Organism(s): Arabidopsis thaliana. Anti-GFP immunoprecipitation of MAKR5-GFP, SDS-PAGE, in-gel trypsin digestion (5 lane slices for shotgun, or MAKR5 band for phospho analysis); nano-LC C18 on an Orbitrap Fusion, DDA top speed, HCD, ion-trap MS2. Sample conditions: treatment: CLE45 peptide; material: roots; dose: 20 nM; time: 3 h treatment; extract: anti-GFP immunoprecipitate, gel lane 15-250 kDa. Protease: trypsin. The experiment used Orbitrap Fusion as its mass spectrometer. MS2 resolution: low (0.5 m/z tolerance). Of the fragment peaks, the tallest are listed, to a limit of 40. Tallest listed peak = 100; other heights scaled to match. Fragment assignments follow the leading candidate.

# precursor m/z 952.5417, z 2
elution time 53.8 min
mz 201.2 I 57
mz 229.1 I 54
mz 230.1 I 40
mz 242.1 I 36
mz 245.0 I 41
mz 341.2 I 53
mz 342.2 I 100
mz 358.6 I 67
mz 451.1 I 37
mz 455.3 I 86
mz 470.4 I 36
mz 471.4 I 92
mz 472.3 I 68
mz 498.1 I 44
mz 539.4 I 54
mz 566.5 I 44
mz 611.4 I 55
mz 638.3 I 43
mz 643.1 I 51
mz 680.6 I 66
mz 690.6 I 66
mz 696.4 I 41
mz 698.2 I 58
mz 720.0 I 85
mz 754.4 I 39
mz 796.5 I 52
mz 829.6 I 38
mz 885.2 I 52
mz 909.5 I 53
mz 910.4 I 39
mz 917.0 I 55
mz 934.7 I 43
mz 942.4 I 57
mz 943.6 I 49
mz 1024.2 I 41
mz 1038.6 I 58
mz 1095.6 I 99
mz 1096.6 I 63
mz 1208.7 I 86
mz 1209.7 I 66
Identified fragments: 539.4 y5 | 796.5 y8 | 909.5 y9 | 1038.6 y10 | 1095.6 y11 | 1208.7 y12 | 229.1 b2 | 342.2 b3 | 455.3 b4 | 696.4 b6 | 201.2 a2 | 943.6 prec-H2O^2 | 910.4 y9 13C | 1096.6 y11 13C | 1209.7 y12 13C
Match: DLILQIIGEISVAGATYK - high
PTMs: none | Formula: C87H146N20O27 | Bond coverage: 9 of 17 | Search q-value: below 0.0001 | Measured neutral mass: 1903.069 Da